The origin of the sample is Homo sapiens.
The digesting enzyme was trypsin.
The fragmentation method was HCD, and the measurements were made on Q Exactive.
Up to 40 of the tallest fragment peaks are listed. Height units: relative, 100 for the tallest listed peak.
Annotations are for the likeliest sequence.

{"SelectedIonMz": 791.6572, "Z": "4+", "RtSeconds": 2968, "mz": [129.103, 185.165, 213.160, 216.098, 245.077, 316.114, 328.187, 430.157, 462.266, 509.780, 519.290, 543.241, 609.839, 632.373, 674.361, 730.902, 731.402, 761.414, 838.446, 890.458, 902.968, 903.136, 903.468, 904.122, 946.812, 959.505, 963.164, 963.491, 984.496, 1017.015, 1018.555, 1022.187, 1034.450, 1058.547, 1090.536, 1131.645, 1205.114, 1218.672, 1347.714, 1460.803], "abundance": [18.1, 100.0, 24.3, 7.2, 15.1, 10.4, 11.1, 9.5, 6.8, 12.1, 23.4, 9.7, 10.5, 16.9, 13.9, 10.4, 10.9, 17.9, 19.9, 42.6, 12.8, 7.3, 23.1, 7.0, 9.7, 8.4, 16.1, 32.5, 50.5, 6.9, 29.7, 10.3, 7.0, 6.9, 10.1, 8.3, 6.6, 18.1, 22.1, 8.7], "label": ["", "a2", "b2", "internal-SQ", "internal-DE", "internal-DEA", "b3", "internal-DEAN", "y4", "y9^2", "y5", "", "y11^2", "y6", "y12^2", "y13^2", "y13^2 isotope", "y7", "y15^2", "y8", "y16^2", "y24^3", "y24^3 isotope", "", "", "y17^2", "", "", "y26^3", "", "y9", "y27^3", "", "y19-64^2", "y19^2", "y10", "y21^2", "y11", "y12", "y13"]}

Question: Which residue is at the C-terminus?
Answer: Arginine [R].

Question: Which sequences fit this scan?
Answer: VIDEANLTKM(ox)DLESQIESLKEELGSLSR
ID confidence: confident

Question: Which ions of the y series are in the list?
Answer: y4, y5, y6, y7, y8, y9, y10, y11, y12, y13, y15, y16, y17, y19, y21, y24, y26 and y27.

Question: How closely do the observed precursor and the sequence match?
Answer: The calculated m/z equals 791.6564; accordingly, the error equals +1.0 ppm.